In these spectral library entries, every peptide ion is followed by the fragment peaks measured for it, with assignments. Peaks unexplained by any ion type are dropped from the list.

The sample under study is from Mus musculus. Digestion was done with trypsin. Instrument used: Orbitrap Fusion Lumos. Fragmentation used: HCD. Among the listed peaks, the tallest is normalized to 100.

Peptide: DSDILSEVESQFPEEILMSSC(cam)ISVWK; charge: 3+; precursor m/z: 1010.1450
Mz = 1097.511 | int = 100 | id = y9
Mz = 966.471 | int = 92 | id = y8
Mz = 1210.594 | int = 68 | id = y10
Mz = 333.192 | int = 57 | id = y2
Mz = 431.177 | int = 48 | id = b4
Mz = 1678.816 | int = 45 | id = y14
Mz = 879.439 | int = 42 | id = y7
Mz = 318.093 | int = 42 | id = b3
Mz = 356.145 | int = 40 | id = internal-PEE
Mz = 519.292 | int = 39 | id = y4
Mz = 1350.605 | int = 36 | id = b12
Mz = 544.261 | int = 33 | id = b5
Mz = 859.403 | int = 32 | id = b8
Mz = 742.325 | int = 23 | id = b7-H2O
Mz = 988.447 | int = 20 | id = b9
Mz = 469.229 | int = 20 | id = internal-PEEI
Mz = 792.406 | int = 19 | id = y6
Mz = 403.182 | int = 19 | id = a4
Mz = 760.336 | int = 17 | id = b7
Mz = 1323.678 | int = 17 | id = y11
Mz = 432.260 | int = 16 | id = y3
Mz = 913.446 | int = 14 | id = y15²⁺
Mz = 839.911 | int = 13 | id = y14²⁺
Mz = 582.313 | int = 12 | id = internal-PEEIL
Mz = 300.082 | int = 12 | id = b3-H2O
Mz = 1332.594 | int = 11 | id = b12-H2O
Mz = 1203.536 | int = 11 | id = b11
Mz = 631.292 | int = 11 | id = b6
Mz = 841.395 | int = 11 | id = b8-H2O
Mz = 1075.482 | int = 10 | id = b10
Mz = 227.102 | int = 10 | id = internal-PE
Mz = 1452.721 | int = 10 | id = y12
Mz = 503.213 | int = 10 | id = internal-FPEE
Mz = 831.398 | int = 9 | id = y14-NH3²⁺
Mz = 1185.526 | int = 9 | id = b11-H2O
Mz = 516.266 | int = 8 | id = a5
Mz = 613.283 | int = 8 | id = b6-H2O
Mz = 316.150 | int = 8 | id = internal-SDI
Mz = 632.377 | int = 7 | id = y5
Mz = 1825.887 | int = 7 | id = y15
Mz = 1705.741 | int = 7 | id = b15
Mz = 713.354 | int = 7 | id = internal-PEEILM
Mz = 429.234 | int = 6 | id = internal-SDIL
Mz = 1057.474 | int = 5 | id = b10-H2O
Confidence: 0.99

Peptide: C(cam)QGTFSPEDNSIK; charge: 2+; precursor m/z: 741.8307
Mz = 802.393 | int = 100 | id = y7
Mz = 1194.561 | int = 91 | id = y11
Mz = 889.425 | int = 79 | id = y8
Mz = 289.096 | int = 67 | id = b2
Mz = 1037.497 | int = 57 | id = y9 isotope
Mz = 1036.495 | int = 54 | id = y9
Mz = 133.043 | int = 35 | id = a1
Mz = 461.272 | int = 26 | id = y4
Mz = 346.118 | int = 24 | id = b3
Mz = 1137.540 | int = 21 | id = y10
Mz = 272.069 | int = 21 | id = b2-NH3
Mz = 429.155 | int = 16 | id = b4-H2O
Mz = 447.165 | int = 16 | id = b4
Mz = 1177.544 | int = 14 | id = y11-NH3
Mz = 576.299 | int = 13 | id = y5
Mz = 147.113 | int = 13 | id = y1
Mz = 129.102 | int = 9 | id = y1-H2O
Mz = 1176.553 | int = 9 | id = y11-H2O
Mz = 732.823 | int = 8 | id = precursor-H2O²⁺
Mz = 430.137 | int = 8 | id = b4-NH3
Mz = 576.221 | int = 8 | id = b5-H2O
Confidence: 0.99

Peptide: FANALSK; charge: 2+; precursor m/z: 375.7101
Mz = 120.081 | int = 100 | id = immonium F
Mz = 147.113 | int = 46 | id = y1
Mz = 129.102 | int = 41 | id = y1-H2O
Mz = 86.096 | int = 32 | id = immonium L/I
Mz = 201.123 | int = 29 | id = y4-NH3²⁺
Mz = 84.081 | int = 25 | id = immonium K-NH3
Mz = 130.086 | int = 25 | id = y1-NH3
Mz = 191.118 | int = 18 | id = a2
Mz = 603.346 | int = 16 | id = y6
Mz = 234.145 | int = 15 | id = y2
Mz = 257.124 | int = 13 | id = internal-ANA
Mz = 532.308 | int = 12 | id = y5
Mz = 186.087 | int = 11 | id = internal-AN
Mz = 347.228 | int = 8 | id = y3
Mz = 299.170 | int = 8 | id = internal-NAL
Mz = 418.266 | int = 7 | id = y4
Mz = 158.092 | int = 6 | id = internal-AN-CO
Mz = 219.112 | int = 6 | id = b2
Mz = 515.283 | int = 4 | id = y5-NH3
Mz = 329.216 | int = 4 | id = y3-H2O
Mz = 87.055 | int = 2 | id = immonium N
Confidence: 0.99

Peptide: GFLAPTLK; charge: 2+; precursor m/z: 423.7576
Mz = 177.102 | int = 100 | id = a2
Mz = 120.081 | int = 86 | id = immonium F
Mz = 458.298 | int = 57 | id = y4
Mz = 642.419 | int = 39 | id = y6
Mz = 529.335 | int = 37 | id = y5
Mz = 205.097 | int = 21 | id = b2
Mz = 129.102 | int = 21 | id = y1-H2O
Mz = 147.113 | int = 18 | id = y1
Mz = 260.197 | int = 15 | id = y2
Mz = 130.086 | int = 9 | id = y1-NH3
Mz = 199.107 | int = 9 | id = internal-PT
Mz = 318.181 | int = 7 | id = b3
Mz = 440.286 | int = 7 | id = y4-H2O
Mz = 181.097 | int = 7 | id = internal-PT-H2O
Mz = 511.325 | int = 7 | id = y5-H2O
Mz = 157.133 | int = 7 | id = internal-LA-CO
Mz = 270.146 | int = 6 | id = internal-APT
Mz = 361.244 | int = 5 | id = y3
Mz = 242.186 | int = 5 | id = y2-H2O
Mz = 383.230 | int = 5 | id = internal-LAPT
Mz = 343.234 | int = 5 | id = y3-H2O
Mz = 185.128 | int = 3 | id = internal-LA
Mz = 215.139 | int = 3 | id = internal-TL
Confidence: 0.99